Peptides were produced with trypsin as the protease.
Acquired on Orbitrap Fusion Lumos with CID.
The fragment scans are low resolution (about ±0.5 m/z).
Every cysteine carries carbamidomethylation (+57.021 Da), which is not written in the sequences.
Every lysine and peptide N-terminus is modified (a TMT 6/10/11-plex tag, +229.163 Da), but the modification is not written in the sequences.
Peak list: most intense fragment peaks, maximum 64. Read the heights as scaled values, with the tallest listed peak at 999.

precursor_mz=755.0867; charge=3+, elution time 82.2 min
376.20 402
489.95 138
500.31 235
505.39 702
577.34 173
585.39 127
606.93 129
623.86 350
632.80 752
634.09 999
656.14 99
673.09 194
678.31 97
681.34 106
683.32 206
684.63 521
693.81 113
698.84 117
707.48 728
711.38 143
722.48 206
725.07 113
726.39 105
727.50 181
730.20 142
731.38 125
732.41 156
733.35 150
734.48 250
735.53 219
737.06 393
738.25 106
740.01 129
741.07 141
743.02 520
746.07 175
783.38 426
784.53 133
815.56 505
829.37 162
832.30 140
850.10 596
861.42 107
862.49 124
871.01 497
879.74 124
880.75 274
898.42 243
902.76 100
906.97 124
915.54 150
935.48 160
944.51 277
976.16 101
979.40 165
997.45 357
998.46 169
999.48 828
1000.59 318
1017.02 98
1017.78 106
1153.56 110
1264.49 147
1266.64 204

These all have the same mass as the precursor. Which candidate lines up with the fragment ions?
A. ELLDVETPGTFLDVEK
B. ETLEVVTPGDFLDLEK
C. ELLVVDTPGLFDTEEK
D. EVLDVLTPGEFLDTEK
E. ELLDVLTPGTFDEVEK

Pick C, ELLVVDTPGLFDTEEK.

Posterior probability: 99%
Ion assignments:
376.20	y1
505.39	y2
997.45	y6
1264.49	y9
632.80	y9^2
683.32	y10^2
741.07	y11^2
585.39	b3
783.38	b5
898.42	b6
999.48	b7
1153.56	b9
577.34	b9^2
1266.64	b10
707.48	b11^2
815.56	b13^2
832.30	y5-H2O
979.40	y6-H2O
871.01	b14-H2O^2
935.48	b15-H2O^2
634.09	b10^2 or y3
784.53	b5 iso1
998.46	y6 iso1
1000.59	b7 iso1